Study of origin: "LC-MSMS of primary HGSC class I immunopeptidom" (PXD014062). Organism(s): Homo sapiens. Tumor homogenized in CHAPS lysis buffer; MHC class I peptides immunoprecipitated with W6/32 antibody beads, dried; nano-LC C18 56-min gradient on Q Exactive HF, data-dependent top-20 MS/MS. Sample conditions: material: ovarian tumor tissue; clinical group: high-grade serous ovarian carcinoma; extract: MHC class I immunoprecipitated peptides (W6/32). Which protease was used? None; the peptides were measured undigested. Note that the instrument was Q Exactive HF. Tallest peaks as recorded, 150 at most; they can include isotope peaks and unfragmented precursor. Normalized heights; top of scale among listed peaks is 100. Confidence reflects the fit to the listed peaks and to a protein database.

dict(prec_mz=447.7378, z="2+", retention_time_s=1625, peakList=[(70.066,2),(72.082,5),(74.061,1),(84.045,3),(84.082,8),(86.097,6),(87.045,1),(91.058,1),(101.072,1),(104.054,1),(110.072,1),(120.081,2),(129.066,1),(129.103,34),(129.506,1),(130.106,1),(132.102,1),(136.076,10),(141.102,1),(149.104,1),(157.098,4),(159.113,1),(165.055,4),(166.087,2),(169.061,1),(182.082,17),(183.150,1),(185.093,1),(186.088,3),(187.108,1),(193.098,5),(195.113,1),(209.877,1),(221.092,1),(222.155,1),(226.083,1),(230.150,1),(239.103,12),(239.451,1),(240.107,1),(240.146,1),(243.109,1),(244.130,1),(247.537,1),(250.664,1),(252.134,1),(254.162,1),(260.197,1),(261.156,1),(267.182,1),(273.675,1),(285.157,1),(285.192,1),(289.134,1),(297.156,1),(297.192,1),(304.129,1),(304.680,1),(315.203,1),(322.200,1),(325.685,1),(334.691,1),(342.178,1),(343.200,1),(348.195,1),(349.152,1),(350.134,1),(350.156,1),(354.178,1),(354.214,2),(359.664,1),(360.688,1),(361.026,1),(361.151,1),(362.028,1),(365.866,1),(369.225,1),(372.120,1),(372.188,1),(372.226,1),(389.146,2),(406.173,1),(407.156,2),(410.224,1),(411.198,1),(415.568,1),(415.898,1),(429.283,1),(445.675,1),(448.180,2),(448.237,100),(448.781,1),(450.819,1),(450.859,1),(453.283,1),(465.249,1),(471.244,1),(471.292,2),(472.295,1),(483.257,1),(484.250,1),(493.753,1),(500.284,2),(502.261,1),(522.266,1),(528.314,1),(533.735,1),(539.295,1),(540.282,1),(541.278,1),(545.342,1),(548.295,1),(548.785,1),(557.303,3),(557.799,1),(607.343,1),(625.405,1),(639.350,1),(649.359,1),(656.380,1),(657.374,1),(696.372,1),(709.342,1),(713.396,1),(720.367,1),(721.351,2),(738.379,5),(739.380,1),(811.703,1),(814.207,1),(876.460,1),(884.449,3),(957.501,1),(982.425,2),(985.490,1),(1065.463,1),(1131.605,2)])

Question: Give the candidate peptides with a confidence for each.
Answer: GVKSVGQGY
Estimated confidence: 0.99

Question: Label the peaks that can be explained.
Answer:
182.082,y1
239.103,y2
738.379,y7
157.098,b2
285.192,b3
372.226,b4
471.292,b5
528.314,b6
656.380,b7
713.396,b8
221.092,y2-H2O
349.152,y3-H2O
350.134,y3-NH3
406.173,y4-H2O
407.156,y4-NH3
720.367,y7-H2O
721.351,y7-NH3
360.688,y7-H2O++
410.224,y8-H2O++
267.182,b3-H2O
354.214,b4-H2O
453.283,b5-H2O
639.350,b7-NH3
696.372,b8-NH3
348.195,b8-H2O++
129.103,a2
159.113,int. SV-CO
186.088,int. GQ
187.108,int. SV
243.109,int. GQG
244.130,int. SVG
285.157,int. VGQ
297.192,int. VKS-H2O
315.203,int. VKS
342.178,int. VGQG
372.188,int. SVGQ
72.082,immonium V
84.045,immonium Q-NH3
84.082,immonium K-NH3
101.072,immonium Q
136.076,immonium Y
130.106,a2 isotope
240.107,y2 isotope
350.156,y3-H2O isotope
472.295,b5 isotope
739.380,y7 isotope